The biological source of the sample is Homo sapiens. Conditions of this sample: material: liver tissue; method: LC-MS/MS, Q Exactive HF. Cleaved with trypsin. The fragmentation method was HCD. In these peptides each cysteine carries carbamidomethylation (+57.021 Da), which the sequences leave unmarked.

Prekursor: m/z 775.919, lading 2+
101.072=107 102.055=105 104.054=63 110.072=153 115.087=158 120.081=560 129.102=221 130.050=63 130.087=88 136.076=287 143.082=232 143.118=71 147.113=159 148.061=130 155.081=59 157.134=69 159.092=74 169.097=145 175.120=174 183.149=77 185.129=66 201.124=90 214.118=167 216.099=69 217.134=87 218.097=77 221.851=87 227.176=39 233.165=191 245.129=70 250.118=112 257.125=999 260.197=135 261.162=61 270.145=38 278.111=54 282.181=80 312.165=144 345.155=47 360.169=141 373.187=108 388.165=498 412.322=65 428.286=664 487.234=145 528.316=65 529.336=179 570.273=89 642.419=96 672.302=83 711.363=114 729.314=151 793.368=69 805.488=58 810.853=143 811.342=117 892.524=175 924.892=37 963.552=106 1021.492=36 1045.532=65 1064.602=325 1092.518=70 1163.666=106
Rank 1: (+43.01)-VNMVTASYITPALK (confidence 99%)
Mods: carbamylation on the N-terminus
Theoretical neutral mass: 1549.8174 Da
Intensity explained: 56%
From protein: Alpha-aminoadipic semialdehyde synthase, mitochondrial (AASS, Q9UDR5)
Taxon: Homo sapiens
Neutral mass: 1549.823 Da
Residues whose order the peaks leave open: A6-S7, P11-A12
Labelled peaks:
mz,ion
104.054,Imm-M
115.087,a1
129.102,y1-H2O
130.087,y1-NH3
136.076,Imm-Y
143.082,b1
147.113,y1
157.134,int AL-CO
169.097,int PA
185.129,int AL
201.124,int VT
257.125,b2
260.197,y2
270.145,int TPA
282.181,int PAL
360.169,a3
388.165,b3
428.286,y4
487.234,b4
529.336,y5
570.273,b5-H2O
642.419,y6
805.488,y7
963.552,y9
1064.602,y10
1163.666,y11